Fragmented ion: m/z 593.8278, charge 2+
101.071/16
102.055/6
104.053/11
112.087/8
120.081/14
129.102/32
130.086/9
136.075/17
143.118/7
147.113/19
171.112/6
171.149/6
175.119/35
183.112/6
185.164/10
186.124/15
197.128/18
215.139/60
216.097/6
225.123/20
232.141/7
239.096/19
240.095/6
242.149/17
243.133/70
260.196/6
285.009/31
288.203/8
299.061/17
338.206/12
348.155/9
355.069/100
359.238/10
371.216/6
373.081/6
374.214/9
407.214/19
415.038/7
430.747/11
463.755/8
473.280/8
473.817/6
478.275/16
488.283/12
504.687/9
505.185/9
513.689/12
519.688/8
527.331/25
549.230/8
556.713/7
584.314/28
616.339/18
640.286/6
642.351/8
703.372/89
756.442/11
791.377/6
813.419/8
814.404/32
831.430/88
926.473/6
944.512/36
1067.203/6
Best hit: ELIQSQEALR
ID confidence: 0.99
Close rivals: none
Modified residues: none | Precursor mass error: +4.8 ppm | Share of listed intensity explained: 50% | Bonds covered: 8 of 9 | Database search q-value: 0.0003 | Measured neutral mass: 1185.641 Da
Interpreted peaks:
101.071  immonium Q
102.055  a1
112.087  immonium R-NH3
175.119  y1
215.139  a2
216.097  QS internal
225.123  b2-H2O
242.149  IQ internal
243.133  b2
288.203  y2
338.206  b3-H2O
359.238  y3
407.214  y7-H2O(2+)
463.755  y8-H2O(2+)
488.283  y4
616.339  y5
703.372  y6
813.419  y7-H2O
814.404  y7-NH3
831.430  y7
944.512  y8

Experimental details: The sample derives from Marchantia polymorpha. Sample details: run type: fraction series; material: thallus with rhizoids; pooled conditions: Tak-1, Tak-2, Mpfer-1, Mpmri-1; extract: strong cation exchange fractionation; fraction: SCX fraction 6. Digestion enzyme: trypsin. MS/MS on Q Exactive Plus, fragmentation by HCD.